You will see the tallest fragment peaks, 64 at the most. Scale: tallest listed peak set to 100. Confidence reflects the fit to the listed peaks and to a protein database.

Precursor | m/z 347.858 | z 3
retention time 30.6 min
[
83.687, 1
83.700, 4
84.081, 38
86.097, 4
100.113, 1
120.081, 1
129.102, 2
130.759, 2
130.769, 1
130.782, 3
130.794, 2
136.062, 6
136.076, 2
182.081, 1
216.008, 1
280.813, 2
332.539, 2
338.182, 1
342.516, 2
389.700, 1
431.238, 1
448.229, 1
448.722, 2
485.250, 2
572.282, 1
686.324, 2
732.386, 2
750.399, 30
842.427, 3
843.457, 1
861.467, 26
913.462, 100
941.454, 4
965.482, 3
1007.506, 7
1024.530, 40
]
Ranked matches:
  KARNSFRY [0.99]
Elemental formula: C46H72N16O12
Intensity explained: 51%
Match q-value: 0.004
Taxon: Homo sapiens
Observed mass: 1040.552 Da
Identified fragments: [(913.462, "y7"), (84.081, "immonium K-17"), (842.427, "y6"), (136.076, "immonium Y"), (448.722, "y7-17(2+)"), (686.324, "y5"), (485.250, "y3"), (843.457, "b7-17"), (572.282, "y4"), (448.229, "y7-18(2+)"), (338.182, "y2"), (120.081, "immonium F"), (182.081, "y1")]

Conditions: The specimen is from Homo sapiens. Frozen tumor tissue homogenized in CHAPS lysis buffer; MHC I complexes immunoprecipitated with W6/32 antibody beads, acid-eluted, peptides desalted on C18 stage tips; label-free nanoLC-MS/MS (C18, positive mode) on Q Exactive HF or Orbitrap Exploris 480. Sample conditions: material: lung tumor tissue; clinical group: non-small cell lung carcinoma; extract: MHC class I immunoprecipitation (W6/32), eluted peptides. Undigested sample; no protease applied.